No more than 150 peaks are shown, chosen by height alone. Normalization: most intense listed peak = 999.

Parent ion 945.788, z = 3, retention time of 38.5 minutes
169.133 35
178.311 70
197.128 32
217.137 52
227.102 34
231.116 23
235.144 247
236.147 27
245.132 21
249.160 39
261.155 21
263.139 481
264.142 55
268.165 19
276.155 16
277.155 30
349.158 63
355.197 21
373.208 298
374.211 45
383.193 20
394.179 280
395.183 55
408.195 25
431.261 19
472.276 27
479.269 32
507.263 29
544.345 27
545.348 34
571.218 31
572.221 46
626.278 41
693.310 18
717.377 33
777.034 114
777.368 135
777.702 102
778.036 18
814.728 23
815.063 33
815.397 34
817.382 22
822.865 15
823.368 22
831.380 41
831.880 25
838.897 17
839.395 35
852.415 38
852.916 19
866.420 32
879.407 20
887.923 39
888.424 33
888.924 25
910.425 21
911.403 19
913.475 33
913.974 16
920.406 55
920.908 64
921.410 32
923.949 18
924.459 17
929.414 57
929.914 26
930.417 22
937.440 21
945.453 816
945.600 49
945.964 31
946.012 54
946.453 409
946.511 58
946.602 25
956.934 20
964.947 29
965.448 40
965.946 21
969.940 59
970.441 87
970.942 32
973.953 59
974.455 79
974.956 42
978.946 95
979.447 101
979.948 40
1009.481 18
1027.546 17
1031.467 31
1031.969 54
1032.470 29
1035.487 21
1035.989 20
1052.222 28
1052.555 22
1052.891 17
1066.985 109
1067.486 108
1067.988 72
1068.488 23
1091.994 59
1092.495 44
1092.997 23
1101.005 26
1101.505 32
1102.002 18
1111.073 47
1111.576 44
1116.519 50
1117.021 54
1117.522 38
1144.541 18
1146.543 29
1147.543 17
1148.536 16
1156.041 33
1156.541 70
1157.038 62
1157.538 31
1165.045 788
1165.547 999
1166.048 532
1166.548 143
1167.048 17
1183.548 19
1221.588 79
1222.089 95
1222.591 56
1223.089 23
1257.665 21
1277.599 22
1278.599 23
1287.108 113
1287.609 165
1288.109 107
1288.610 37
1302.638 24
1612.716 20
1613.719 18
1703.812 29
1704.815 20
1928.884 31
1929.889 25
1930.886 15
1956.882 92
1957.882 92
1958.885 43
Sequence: YVMLPVADQDQC(cam)IRHYEGSTVPEK (prob. 99%)
Chemical formula: C123H191N33O40S2; Monoisotopic mass: 2834.3368 Da; Share of listed intensity explained: 61%; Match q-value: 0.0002; From protein: Haptoglobin (HP, P00738); Position in protein: 298-321
Ions assigned:
y2 276.155
y3 373.208
y4 472.276
y7 717.377
y9 1009.481
y10 1146.543
y11 1302.638
y14 1703.812
y14++ 852.415
y16++ 973.953
y17++ 1031.467
y18++ 1066.985
y19++ 1116.519
y20++ 1165.045
y21++ 1221.588
y21+++ 814.728
y22++ 1287.108
b2 263.139
b3 394.179
b4 507.263
y3-H2O 355.197
y16-H2O 1928.884
y16-H2O++ 964.947
y16-NH3++ 965.448
y20-H2O++ 1156.041
y20-NH3++ 1156.541
y22-NH3++ 1278.599
a2 235.144
a4 479.269
PV-CO internal 169.133
PV internal 197.128
ML-CO internal 217.137
PE internal 227.102
VM internal 231.116
ML internal 245.132
PVA internal 268.165
PVAD internal 383.193
PVADQD internal 626.278
a2 isotope 236.147
b2 isotope 264.142
y3 isotope 374.211
b3 isotope 395.183
y21+++ isotope 815.063
y21+++ 2nd isotope 815.397
y14++ isotope 852.916
y16-NH3++ isotope 965.946
y16++ isotope 974.455
y16++ 2nd isotope 974.956
y17++ isotope 1031.969
y17++ 2nd isotope 1032.470
y18++ isotope 1067.486
y18++ 2nd isotope 1067.988
y18++ 3rd isotope 1068.488
y19++ isotope 1117.021
y19++ 2nd isotope 1117.522
y10 isotope 1147.543
y10 2nd isotope 1148.536
y20-NH3++ isotope 1157.038
y20-NH3++ 2nd isotope 1157.538
y20++ isotope 1165.547
y20++ 2nd isotope 1166.048
y20++ 3rd isotope 1166.548
y21++ isotope 1222.089
y21++ 2nd isotope 1222.591
y21++ 3rd isotope 1223.089
y22++ isotope 1287.609
y22++ 2nd isotope 1288.109
y22++ 3rd isotope 1288.610
y14 isotope 1704.815
y16-H2O isotope 1929.889
y16-H2O 2nd isotope 1930.886

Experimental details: Source organism: Homo sapiens. The sample: material: frontal cortex; clinical group: Alzheimer disease; extract: sarkosyl-insoluble Tau fraction. Protein digestion was performed with trypsin. Which instrument and fragmentation? Orbitrap Fusion Lumos and HCD.